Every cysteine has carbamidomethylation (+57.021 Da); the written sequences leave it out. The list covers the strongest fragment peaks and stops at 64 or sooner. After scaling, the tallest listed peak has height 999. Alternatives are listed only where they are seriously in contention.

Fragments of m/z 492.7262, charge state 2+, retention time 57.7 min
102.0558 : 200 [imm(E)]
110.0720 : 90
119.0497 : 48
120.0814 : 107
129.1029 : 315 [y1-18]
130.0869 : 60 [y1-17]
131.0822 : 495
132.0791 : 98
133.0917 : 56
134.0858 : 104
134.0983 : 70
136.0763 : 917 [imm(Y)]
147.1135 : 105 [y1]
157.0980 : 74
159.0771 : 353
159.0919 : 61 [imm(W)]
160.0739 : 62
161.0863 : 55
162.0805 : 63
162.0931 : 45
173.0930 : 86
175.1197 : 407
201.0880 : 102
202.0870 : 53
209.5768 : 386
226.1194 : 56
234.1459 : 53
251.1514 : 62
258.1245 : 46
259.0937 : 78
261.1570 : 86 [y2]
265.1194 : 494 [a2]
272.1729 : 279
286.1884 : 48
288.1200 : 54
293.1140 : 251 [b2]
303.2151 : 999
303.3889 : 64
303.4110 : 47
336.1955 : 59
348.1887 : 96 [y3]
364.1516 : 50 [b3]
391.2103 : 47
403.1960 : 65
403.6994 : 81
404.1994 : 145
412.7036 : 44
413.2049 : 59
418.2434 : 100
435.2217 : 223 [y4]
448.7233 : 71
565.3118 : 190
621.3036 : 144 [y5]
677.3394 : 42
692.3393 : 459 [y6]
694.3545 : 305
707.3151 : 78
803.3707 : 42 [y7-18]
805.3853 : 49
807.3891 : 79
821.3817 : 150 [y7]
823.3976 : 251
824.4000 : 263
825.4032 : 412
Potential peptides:
  YEAWSSNK, probability 0.99
PTMs: none | Elemental formula: C44H61N11O15 | Monoisotopic mass: 983.4349 Da | Error: +3.0 ppm | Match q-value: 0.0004 | Precursor neutral mass: 983.438 Da

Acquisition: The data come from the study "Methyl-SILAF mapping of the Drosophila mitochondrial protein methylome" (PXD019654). The sample derives from Drosophila melanogaster. Protease for the digest: trypsin. Fragmentation: HCD.